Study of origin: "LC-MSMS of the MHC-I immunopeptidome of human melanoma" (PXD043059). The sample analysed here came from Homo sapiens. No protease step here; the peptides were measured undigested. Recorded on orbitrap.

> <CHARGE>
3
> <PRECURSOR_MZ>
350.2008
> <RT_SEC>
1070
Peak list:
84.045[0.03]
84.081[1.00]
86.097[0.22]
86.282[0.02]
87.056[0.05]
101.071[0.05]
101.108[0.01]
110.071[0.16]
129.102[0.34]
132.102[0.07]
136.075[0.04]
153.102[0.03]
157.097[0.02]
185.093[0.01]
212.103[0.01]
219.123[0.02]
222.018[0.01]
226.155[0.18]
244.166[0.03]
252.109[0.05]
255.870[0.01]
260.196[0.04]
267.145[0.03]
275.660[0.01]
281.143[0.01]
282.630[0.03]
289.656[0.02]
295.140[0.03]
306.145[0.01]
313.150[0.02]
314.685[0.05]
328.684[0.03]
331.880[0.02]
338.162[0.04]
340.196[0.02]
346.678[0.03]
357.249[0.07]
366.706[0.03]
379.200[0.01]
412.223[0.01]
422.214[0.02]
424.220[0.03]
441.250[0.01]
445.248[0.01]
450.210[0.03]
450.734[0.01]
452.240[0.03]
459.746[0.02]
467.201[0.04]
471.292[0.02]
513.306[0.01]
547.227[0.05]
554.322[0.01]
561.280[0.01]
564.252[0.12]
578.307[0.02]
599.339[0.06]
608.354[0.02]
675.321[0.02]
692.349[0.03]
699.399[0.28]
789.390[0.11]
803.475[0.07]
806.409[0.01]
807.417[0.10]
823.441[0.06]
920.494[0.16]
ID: KPSQHNPKL, confident, 99%
Modified residues: none | Formula: C46H77N15O13 | Mass error: -1.9 ppm | Explained intensity: 67% | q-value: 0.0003 | Protein: Ubiquitin carboxyl-terminal hydrolase 30 (USP30, Q70CQ3) | Position in protein: 362-370 | Observed mass: 1047.581 Da | Order not fixed by the main ion series: none
Peak labels: 132.102 y1 +L, 260.196 y2 +K, 357.249 y3 +P, 471.292 y4 +N, 608.354 y5 +H, 823.441 y7 +SQ, 412.223 y7^2, 920.494 y8 +P, 226.155 b2 +KP, 157.097 b3^2 +S, 441.250 b4 +Q, 578.307 b5 +H, 289.656 b5^2, 692.349 b6 +N, 346.678 b6^2, 789.390 b7 +P, 806.409 y7-NH3, 452.240 y8-NH3^2, 424.220 b4-NH3, 561.280 b5-NH3, 281.143 b5-NH3^2, 675.321 b6-NH3, 338.162 b6-NH3^2, 450.734 b8-NH3^2, 101.108 a1, 295.140 internal PSQ-H2O, 313.150 internal PSQ, 340.196 internal NPK, 450.210 internal PSQH, 467.201 internal SQHN, 564.252 internal PSQHN, 84.045 immonium Q-NH3, 84.081 immonium K-NH3, 86.097 immonium L/I, 87.056 immonium N, 101.071 immonium Q, 110.071 immonium H